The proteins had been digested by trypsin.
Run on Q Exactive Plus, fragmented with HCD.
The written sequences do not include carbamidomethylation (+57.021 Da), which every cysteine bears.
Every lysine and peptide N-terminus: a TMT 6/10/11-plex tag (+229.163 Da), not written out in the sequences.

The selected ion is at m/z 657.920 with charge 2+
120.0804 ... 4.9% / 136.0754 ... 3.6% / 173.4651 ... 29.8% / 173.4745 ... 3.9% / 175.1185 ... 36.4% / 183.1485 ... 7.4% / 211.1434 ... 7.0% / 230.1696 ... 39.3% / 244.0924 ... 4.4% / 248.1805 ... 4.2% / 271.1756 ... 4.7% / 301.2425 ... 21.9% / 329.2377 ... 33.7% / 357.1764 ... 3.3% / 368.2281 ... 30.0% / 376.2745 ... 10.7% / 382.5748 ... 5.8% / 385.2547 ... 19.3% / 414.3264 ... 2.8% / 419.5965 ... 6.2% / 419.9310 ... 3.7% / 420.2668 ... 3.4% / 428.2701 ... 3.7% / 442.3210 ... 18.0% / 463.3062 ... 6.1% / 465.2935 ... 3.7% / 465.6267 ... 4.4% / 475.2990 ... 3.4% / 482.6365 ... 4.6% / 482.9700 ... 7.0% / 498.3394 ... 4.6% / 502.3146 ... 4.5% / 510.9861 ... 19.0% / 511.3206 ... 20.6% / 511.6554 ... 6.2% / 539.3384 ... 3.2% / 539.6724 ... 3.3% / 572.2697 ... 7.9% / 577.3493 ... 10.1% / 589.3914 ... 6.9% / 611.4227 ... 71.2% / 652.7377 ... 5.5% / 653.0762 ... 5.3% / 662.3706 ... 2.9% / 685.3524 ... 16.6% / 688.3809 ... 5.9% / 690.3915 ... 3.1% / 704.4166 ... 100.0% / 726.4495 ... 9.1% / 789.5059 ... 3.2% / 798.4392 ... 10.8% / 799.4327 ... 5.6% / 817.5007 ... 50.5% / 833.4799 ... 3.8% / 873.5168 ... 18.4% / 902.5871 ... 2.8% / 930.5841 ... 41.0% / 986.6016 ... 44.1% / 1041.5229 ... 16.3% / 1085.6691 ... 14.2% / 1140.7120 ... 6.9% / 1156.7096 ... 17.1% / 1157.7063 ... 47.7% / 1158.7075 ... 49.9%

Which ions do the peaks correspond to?
ion	m/z
Imm-F	120.0804
y1	175.1185
int(IP-CO)	183.1485
int(IP)	211.1434
whole tag	230.1696
y2-NH3	271.1756
a1	301.2425
b1	329.2377
y3-NH3	368.2281
y3	385.2547
a2	414.3264
b2	442.3210
y4	498.3394
b3	589.3914
y5	611.4227
b4	704.4166
y6	726.4495
a5	789.5059
b5	817.5007
y7	873.5168
a6	902.5871
b6	930.5841
y8	986.6016
b8	1140.7120

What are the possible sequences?
VLFDIIPLR
Confidence: 99%

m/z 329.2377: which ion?
Peak at m/z 329.2377, assigned b1: the first residue (V), charge 1+.

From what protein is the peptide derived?
Uncharacterized protein (CTHT_0055120, G0SBX3, Chaetomium thermophilum), residues 903 to 911.

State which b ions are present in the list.
b1, b2, b3, b4, b5, b6 and b8.

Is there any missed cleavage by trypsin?
There are none.